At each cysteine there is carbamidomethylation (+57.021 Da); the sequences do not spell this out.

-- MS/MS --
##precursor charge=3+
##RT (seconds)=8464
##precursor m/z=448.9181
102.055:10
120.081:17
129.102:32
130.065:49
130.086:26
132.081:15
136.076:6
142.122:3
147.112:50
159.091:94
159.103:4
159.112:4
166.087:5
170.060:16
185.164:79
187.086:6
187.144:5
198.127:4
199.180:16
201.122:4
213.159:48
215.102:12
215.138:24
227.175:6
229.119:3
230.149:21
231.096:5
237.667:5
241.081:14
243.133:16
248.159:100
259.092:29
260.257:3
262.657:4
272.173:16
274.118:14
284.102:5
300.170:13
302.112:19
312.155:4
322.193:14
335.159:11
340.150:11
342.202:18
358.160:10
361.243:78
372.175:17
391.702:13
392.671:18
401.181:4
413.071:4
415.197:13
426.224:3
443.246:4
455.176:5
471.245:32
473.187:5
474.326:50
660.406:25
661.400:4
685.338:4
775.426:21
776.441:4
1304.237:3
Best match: VLEEVDWLITK
Confidence: 99%
Not ruled out: none found
Formula: C63H101N13O19
Calculated monoisotopic mass: 1343.7337 Da
Precursor mass error: -0.9 ppm
Bond coverage: 9 of 10
From protein: Fanconi anemia group I protein (FANCI, Q9NVI1)
Protein positions: 1095-1105
Taxon: Homo sapiens
Neutral mass: 1343.732 Da
Order taken from the database: V1-L2
Fragment ions:
102.055 imm. E
129.102 y1-H2O
130.086 y1-NH3
147.112 y1
159.091 imm. W
185.164 a2
187.144 int IT-CO
199.180 int LI-CO
201.122 int EV-CO
213.159 b2
215.102 int VD
215.138 int IT
227.175 int LI
229.119 int EV
230.149 y2-H2O
231.096 int EE-CO
237.667 y4²⁺
241.081 int EE-H2O
243.133 int LE
248.159 y2
259.092 int EE
272.173 int WL-CO
274.118 int DW-CO
300.170 int WL
302.112 int DW
322.193 y5-NH3²⁺
340.150 int EEV-H2O
342.202 b3
358.160 int EEV
361.243 y3
372.175 int LEE
401.181 int VDW
415.197 int DWL
443.246 precursor-NH3³⁺
471.245 b4
473.187 int EEVD
474.326 y4
660.406 y5
685.338 b6
775.426 y6

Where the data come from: The sample analysed here came from Homo sapiens. Recorded for this sample: strain: K562; treatment: none (nuclear proteome); extract: nuclear extract, FASP digest; method: label-free, SAX fractionation; fraction: SAX pH 3. Proteolysis was carried out with trypsin. The peptide ions were fragmented by HCD.